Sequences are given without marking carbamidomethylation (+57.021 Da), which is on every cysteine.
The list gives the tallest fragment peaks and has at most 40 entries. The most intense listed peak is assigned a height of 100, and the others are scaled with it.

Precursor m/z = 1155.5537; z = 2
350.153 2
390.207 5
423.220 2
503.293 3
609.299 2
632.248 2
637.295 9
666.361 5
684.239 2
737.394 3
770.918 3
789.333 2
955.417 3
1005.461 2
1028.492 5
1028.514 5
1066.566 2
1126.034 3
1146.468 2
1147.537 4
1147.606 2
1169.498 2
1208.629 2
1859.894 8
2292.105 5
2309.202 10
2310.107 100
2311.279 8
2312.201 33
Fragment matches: 390.207 is y3 +SQR | 503.293 is y4 +L | 666.361 is y5 +Y | 737.394 is y6 +A | 1028.514 is y8 +QY | 1859.894 is y16 | 637.295 is b5 | 955.417 is b9 | 1169.498 is b11 +DV | 609.299 is a5 | 2310.107 is p
Suggested sequence: LSSYWGSSSDVIQYAYLSQR
Match confidence: 0.90
Modified residues: none
Chemical formula: C104H152N26O34
Monoisotopic mass: 2309.0964 Da
Error: -1.5 ppm
Cleavages seen: 9 of 19
Measured neutral mass: 2309.093 Da
Order taken from the database: L1-Y4, G6-S9, D10-V11, Q13-Y14, S18-R20

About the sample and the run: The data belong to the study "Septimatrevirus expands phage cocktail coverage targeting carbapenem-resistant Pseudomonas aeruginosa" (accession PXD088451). The peptides result from digestion with trypsin. Instrument for these spectra: timsTOF HT.